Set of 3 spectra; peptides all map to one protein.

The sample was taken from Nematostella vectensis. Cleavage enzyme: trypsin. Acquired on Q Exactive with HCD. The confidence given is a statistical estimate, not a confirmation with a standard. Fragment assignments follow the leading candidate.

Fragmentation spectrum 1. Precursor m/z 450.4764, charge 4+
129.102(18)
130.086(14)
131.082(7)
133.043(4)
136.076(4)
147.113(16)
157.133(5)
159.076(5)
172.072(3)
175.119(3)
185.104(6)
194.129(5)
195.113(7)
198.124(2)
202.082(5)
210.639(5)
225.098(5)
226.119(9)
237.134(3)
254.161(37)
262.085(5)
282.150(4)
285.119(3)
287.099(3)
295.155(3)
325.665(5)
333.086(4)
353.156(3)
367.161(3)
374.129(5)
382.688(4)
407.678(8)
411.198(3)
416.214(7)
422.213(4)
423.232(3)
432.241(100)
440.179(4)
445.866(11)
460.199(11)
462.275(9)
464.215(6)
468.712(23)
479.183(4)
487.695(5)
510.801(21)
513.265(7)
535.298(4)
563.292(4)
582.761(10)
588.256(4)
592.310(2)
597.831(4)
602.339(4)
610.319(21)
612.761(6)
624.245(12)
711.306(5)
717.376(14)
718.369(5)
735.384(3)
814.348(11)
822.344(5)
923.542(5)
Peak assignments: y1 = 147.11, y4 = 416.21, y5 = 513.27, y6 = 610.32, y8^2+ = 432.24, b2 = 226.12, b5 = 563.29, b5^2+ = 282.15, b6^2+ = 325.67, b7^2+ = 382.69, b8^2+ = 411.20, b9^2+ = 468.71, y1-18 = 129.10, y1-17 = 130.09, y6-18 = 592.31, y8-18^2+ = 423.23, b9-17^2+ = 460.20, a2 = 198.12, a5 = 535.30, internal NG = 172.07, internal PP = 195.11, internal SN = 202.08, internal SH = 225.10, internal PR = 254.16, internal NGD = 287.10, internal QSH = 353.16, internal PPGD = 367.16, internal SNGD = 374.13, internal PPPGD = 464.22, internal PRPPPG = 602.34
Potential peptides:
- PQSHLSNGDPRPPPGDK | 99%

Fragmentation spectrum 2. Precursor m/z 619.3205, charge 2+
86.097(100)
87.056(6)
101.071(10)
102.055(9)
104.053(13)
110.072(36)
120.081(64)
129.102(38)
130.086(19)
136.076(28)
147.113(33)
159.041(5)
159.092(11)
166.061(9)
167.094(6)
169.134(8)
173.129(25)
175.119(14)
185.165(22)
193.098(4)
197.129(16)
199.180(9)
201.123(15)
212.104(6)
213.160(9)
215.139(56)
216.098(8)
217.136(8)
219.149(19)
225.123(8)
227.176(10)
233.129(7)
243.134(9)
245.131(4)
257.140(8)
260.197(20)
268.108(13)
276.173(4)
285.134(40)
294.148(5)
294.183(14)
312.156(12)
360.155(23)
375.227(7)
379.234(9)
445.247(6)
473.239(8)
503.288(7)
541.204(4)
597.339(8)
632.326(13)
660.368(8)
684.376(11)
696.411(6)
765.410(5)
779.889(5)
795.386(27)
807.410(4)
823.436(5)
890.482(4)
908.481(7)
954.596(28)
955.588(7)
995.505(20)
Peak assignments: y1 = 147.11, y2 = 260.20, y4 = 503.29, y5 = 632.33, y6 = 795.39, y7 = 908.48, y8 = 995.51, b2 = 243.13, y1-18 = 129.10, y1-17 = 130.09, b2-18 = 225.12, b3-18 = 312.16, a1 = 102.06, a2 = 215.14, imm. L/I = 86.10, imm. N = 87.06, imm. Y = 136.08
Potential peptides:
- ELSLYENELK | 99%

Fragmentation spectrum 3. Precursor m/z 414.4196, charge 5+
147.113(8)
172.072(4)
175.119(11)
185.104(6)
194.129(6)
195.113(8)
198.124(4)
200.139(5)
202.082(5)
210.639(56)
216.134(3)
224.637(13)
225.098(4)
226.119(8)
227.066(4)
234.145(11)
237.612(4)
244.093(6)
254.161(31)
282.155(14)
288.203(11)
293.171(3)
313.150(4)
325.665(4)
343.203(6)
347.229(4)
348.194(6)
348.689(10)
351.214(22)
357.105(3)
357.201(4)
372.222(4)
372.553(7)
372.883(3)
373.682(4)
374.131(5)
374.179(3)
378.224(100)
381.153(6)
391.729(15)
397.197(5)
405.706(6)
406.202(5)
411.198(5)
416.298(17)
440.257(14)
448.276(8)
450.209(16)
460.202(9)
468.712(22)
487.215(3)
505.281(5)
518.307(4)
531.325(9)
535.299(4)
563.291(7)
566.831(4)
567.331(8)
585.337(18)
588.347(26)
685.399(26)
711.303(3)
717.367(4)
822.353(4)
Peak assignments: y1 = 175.12, y2 = 288.20, y3 = 416.30, y4 = 531.33, y5 = 588.35, y6 = 685.40, y6^2+ = 343.20, y7^2+ = 391.73, y8^2+ = 440.26, y9^2+ = 518.31, y10^2+ = 566.83, y10^3+ = 378.22, b2 = 226.12, b3 = 313.15, b4 = 450.21, b5 = 563.29, b6^2+ = 325.67, b8^2+ = 411.20, b9^2+ = 468.71, b11^3+ = 397.20, y3-17^2+ = 200.14, b7-18^2+ = 373.68, b7-17^2+ = 374.18, b9-17^2+ = 460.20, a2 = 198.12, a5 = 535.30, internal NG = 172.07, internal PP = 195.11, internal SN = 202.08, internal SH = 225.10, internal PR = 254.16, internal PRP = 351.21, internal SNGD = 374.13
Potential peptides:
- PQSHLSNGDPRPPPGDKLR | 99%

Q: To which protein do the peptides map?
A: Glutathione S-transferase omega (NEMVEDRAFT_v1g210927, A7SEA2).

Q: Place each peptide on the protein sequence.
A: PQSHLSNGDPRPPPGDK (2-18), PQSHLSNGDPRPPPGDKLR (2-20), ELSLYENELK (185-194).

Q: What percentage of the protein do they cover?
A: The coverage comes to 29 of 277 residues, or 10%.